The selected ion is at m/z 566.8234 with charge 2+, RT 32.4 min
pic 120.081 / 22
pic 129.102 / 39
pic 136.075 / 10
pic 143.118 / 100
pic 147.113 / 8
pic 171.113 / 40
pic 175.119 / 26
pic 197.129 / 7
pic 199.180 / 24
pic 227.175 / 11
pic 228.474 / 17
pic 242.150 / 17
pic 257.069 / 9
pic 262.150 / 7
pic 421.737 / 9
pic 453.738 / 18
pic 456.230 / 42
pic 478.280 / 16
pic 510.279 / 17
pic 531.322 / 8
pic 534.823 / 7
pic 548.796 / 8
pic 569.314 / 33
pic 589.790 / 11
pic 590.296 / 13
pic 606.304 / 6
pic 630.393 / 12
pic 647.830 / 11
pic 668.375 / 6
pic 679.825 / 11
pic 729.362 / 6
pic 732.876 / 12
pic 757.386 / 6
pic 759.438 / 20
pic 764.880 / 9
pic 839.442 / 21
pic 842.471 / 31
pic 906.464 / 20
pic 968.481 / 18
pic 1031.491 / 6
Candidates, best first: {"ILM[Oxidation]EVEKVR": "confident, 99%"}
Modifications: oxidation on M3; Precursor mass error: +0.1 ppm; Explained intensity: 31%; Cleavages seen: 6 of 8; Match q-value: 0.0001; From protein: Putative RNA-binding protein Luc7-like 1 (LUC7L, Q9NQ29); Position in protein: 155-163; Taxon: Homo sapiens; Neutral mass: 1131.632 Da; Residues the ladder does not order: E6-V8
Assigned peaks: 175.119 = y1+; 531.322 = y4+; 630.393 = y5+; 759.438 = y6+; 906.464 = y7+; 453.738 = y7++; 510.279 = y8++; 227.175 = b2+; 842.471 = y7-CH4SO+; 421.737 = y7-CH4SO++; 478.280 = y8-CH4SO++; 199.180 = a2+; 534.823 = precursor-CH4SO++
Likely co-fragmented peptide: GIAVM[Oxidation]DKEGNVLGHSR, 3+, precursor 566.96. Ions: 171.113 = b2+; 242.150 = b3+; 262.150 = y2+; 456.230 = y4+; 569.314 = y5+; 839.442 = y8+

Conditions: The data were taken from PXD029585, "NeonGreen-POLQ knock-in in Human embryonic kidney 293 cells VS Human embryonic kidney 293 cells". Source species: Homo sapiens. Sample conditions: strain: HEK-293T; material: nuclear extract; extract: mNeonGreen-Trap immunoprecipitation. The peptides come from proteins digested with trypsin. Data were collected with HCD fragmentation on Orbitrap Exploris 480.